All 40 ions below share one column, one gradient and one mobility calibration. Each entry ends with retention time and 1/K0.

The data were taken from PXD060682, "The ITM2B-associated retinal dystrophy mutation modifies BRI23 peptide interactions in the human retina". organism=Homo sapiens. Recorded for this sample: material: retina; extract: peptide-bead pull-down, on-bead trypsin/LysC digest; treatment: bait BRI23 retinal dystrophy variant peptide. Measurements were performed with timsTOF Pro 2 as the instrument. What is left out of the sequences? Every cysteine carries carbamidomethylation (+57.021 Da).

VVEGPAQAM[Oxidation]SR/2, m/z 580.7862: 13.0 min, 1/K0 0.876
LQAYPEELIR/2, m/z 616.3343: 29.0 min, 1/K0 0.950
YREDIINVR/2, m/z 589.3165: 17.5 min, 1/K0 0.921
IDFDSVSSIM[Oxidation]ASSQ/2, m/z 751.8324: 38.5 min, 1/K0 0.999
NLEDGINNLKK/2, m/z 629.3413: 16.9 min, 1/K0 0.967
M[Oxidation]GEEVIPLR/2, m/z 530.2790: 25.3 min, 1/K0 0.836
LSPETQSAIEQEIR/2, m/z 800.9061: 25.8 min, 1/K0 1.046
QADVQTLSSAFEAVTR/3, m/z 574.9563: 37.4 min, 1/K0 0.893
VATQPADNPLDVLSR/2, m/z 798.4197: 33.2 min, 1/K0 1.065
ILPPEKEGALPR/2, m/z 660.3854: 15.8 min, 1/K0 1.021
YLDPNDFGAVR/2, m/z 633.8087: 27.1 min, 1/K0 0.930
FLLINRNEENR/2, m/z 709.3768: 20.2 min, 1/K0 1.013
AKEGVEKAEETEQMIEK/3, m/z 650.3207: 14.8 min, 1/K0 0.874
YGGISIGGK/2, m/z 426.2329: 16.5 min, 1/K0 0.779
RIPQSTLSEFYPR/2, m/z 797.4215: 28.3 min, 1/K0 1.103
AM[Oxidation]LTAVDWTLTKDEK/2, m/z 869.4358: 29.1 min, 1/K0 1.206
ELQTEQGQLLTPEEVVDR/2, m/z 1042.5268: 31.6 min, 1/K0 1.199
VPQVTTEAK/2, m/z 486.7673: 9.2 min, 1/K0 0.823
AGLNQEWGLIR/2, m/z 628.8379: 32.7 min, 1/K0 0.935
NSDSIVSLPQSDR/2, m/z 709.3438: 20.6 min, 1/K0 0.986
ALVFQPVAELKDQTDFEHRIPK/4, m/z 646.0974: 33.2 min, 1/K0 0.920
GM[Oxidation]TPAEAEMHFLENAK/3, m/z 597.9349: 33.8 min, 1/K0 0.883
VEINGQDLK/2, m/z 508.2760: 18.8 min, 1/K0 0.843
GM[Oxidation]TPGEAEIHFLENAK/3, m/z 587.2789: 33.3 min, 1/K0 0.876
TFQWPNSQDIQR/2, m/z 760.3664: 28.3 min, 1/K0 1.027
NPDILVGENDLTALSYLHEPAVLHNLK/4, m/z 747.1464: 40.9 min, 1/K0 0.982
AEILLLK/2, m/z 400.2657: 30.6 min, 1/K0 0.779
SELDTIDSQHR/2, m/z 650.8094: 12.2 min, 1/K0 0.951
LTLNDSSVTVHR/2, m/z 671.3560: 16.9 min, 1/K0 1.005
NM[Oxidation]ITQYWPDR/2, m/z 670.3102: 26.7 min, 1/K0 0.951
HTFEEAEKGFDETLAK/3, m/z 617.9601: 22.7 min, 1/K0 0.919
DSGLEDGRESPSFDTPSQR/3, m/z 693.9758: 16.7 min, 1/K0 0.872
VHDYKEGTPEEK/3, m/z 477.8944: 5.6 min, 1/K0 0.776
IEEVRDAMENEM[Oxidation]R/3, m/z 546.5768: 18.4 min, 1/K0 0.793
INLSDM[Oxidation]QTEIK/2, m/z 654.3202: 28.0 min, 1/K0 0.968
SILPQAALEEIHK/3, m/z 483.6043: 31.5 min, 1/K0 0.808
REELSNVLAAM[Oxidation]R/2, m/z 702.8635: 31.2 min, 1/K0 0.975
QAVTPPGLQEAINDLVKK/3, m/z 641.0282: 40.0 min, 1/K0 0.900
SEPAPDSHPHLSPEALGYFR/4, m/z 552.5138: 29.4 min, 1/K0 0.864
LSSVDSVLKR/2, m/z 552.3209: 16.9 min, 1/K0 0.915